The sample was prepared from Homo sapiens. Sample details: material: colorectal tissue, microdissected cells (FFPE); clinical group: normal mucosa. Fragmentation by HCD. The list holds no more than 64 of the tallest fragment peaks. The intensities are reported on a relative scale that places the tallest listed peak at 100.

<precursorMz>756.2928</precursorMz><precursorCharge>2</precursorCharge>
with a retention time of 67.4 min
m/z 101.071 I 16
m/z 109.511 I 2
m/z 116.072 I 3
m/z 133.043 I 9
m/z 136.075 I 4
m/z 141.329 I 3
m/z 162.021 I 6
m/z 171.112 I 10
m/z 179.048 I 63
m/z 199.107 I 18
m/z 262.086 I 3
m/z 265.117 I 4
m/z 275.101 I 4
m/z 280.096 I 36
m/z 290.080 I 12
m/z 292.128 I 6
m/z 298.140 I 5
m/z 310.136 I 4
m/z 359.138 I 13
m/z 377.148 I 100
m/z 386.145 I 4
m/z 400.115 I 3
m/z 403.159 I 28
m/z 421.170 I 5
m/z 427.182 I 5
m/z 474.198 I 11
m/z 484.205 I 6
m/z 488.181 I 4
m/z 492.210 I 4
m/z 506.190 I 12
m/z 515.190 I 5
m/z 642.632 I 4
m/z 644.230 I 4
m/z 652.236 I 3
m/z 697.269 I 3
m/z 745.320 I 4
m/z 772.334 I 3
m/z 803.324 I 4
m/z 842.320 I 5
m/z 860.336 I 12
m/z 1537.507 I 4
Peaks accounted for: 377.148 y(3), 179.048 y(1), 280.096 y(2), 403.159 b(3)-H2O, 199.107 int PT, 101.071 immonium Q, 359.138 y(3)-H2O, 860.336 y(8), 506.190 y(4), 474.198 b(4)-H2O, 171.112 int PT-CO, 133.043 immonium C(cam), 292.128 int YQ, 427.182 int PAEE, 421.170 b(3), 298.140 int PAE, 488.181 y(4)-H2O, 803.324 y(7), 136.075 immonium Y, 275.101 b(2)-H2O, 492.210 b(4), 265.117 a(2), 262.086 y(2)-H2O, 652.236 b(5)
Sequences that fit:
1. EYQAC[+57.0215]GPAEEPTC[+57.0215]	0.99
Molecular formula: C61H90N16O25S2; Theoretical neutral mass: 1510.5704 Da; Error: +0.4 ppm; Intensity explained: 84%; Bond coverage: 8 of 12; From protein: Mucin-2 (MUC2, Q02817); Position in protein: 4877-4889; Protein's organism: Homo sapiens; Precursor neutral mass: 1510.571 Da; Order taken from the database: E1-Q3, P7-E9